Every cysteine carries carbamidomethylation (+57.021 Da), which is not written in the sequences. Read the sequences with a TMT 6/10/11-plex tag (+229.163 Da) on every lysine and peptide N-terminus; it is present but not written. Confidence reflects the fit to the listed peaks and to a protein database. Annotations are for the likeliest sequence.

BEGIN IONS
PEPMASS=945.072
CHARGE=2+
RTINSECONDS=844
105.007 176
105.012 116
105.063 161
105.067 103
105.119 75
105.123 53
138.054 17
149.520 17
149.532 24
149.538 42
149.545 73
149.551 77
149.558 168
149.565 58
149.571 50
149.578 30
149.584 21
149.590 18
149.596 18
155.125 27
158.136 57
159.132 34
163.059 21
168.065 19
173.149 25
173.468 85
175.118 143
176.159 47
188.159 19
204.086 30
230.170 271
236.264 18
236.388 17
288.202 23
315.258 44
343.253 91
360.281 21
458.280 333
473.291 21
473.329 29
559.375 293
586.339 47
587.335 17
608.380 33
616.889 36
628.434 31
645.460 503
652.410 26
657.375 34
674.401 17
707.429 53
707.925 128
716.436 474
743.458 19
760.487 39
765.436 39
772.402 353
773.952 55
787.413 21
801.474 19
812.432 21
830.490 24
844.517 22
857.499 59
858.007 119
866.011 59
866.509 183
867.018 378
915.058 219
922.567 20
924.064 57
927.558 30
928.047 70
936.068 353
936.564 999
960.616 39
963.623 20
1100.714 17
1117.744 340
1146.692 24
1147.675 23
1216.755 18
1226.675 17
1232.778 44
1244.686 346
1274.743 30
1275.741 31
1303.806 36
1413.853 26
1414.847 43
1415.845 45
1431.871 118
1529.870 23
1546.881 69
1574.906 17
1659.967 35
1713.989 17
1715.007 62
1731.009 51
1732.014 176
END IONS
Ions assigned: 175.118 is y1 +R | 288.202 is y2 +L | 645.460 is y3 +K | 760.487 is y4 +D | 1117.744 is y5 +K | 559.375 is y5²⁺ | 1232.778 is y6 +D | 616.889 is y6²⁺ | 1303.806 is y7 +A | 652.410 is y7²⁺ | 1431.871 is y8 +Q | 716.436 is y8²⁺ | 1546.881 is y9 +D | 773.952 is y9²⁺ | 343.253 is b1 +L | 458.280 is b2 +D | 586.339 is b3 +Q | 657.375 is b4 +A | 772.402 is b5 +D | 1244.686 is b7 +KD | 801.474 is b8²⁺ +K | 628.434 is y3-NH3 | 743.458 is y4-NH3 | 1100.714 is y5-NH3 | 608.380 is y6-NH3²⁺ | 1413.853 is y8-H2O | 1414.847 is y8-NH3 | 707.429 is y8-H2O²⁺ | 707.925 is y8-NH3²⁺ | 1529.870 is y9-NH3 | 765.436 is y9-NH3²⁺ | 1226.675 is b7-H2O | 315.258 is a1 | 936.068 is p-H2O²⁺ | 936.564 is p-NH3²⁺ | 473.291 is internal DK | 230.170 is cleaved tag | 1415.845 is y8-NH3 13C
Proposed peptides:
1. LDQADKDKLR: secure
Formula: C74[13C]12H148N19[15N]3O24; Calculated monoisotopic mass: 1888.1350 Da; Backbone bonds with an ion: 9 of 9; From protein: Heat shock protein 70-like protein (CTHT_0007430, G0RYP6); Species: Chaetomium thermophilum; Neutral mass: 1888.129 Da

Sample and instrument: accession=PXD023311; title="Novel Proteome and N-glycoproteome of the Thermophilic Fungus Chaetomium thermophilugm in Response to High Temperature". Source organism: Thermochaetoides thermophila. Sample details: strain: CGMCC 3.17990; material: mycelium; medium: CCM medium; time: 3 days growth; temperature: 30, 50 and 55 °C mixed in one TMT set; fraction: 5. enzyme=trypsin. Acquisition: HCD on Q Exactive Plus.